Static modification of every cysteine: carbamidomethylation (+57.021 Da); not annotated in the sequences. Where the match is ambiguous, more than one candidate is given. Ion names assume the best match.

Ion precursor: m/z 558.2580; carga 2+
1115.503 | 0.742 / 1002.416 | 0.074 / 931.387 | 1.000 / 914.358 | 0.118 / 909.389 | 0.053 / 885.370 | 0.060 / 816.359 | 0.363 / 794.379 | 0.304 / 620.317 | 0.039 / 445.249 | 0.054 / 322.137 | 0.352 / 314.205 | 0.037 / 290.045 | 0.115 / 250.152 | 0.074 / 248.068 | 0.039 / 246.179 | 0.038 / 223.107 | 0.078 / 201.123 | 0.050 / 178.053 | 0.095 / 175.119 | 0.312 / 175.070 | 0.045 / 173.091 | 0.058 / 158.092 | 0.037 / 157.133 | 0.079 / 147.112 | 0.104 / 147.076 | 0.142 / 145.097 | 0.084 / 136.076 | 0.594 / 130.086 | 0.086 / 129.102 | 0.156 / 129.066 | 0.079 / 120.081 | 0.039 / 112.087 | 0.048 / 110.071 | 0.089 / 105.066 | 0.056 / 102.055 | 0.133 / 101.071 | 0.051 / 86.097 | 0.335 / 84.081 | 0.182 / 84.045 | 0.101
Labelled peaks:
84.045 → E-H2O immonium
86.097 → L/I immonium
101.071 → Q immonium
102.055 → E immonium
112.087 → R-NH3 immonium
136.076 → Y immonium
157.133 → a2
158.092 → y1-NH3
175.119 → y1
322.137 → b3
445.249 → y4
794.379 → y7
914.358 → y8-NH3
931.387 → y8
1002.416 → y9
1115.503 → precursor
Possible sequences:
  IADGYEQAAR plus a sodium ion in place of a proton (+21.982 Da), site not determined: strong

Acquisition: The sample originates from Mus musculus. The study identifies proteins that interact with PDCD5 in mouse testis. PDCD5 was immunoprecipitated from wild type mouse testis and the co-purified proteins were identified by LC-MS/MS. Recorded for this sample: material: testis; genotype: wild type; extract: PDCD5 immunoprecipitate. Proteolysis: trypsin. Mass spectrometer used: Q Exactive Plus. Note that fragments of known charge are reported as if singly charged.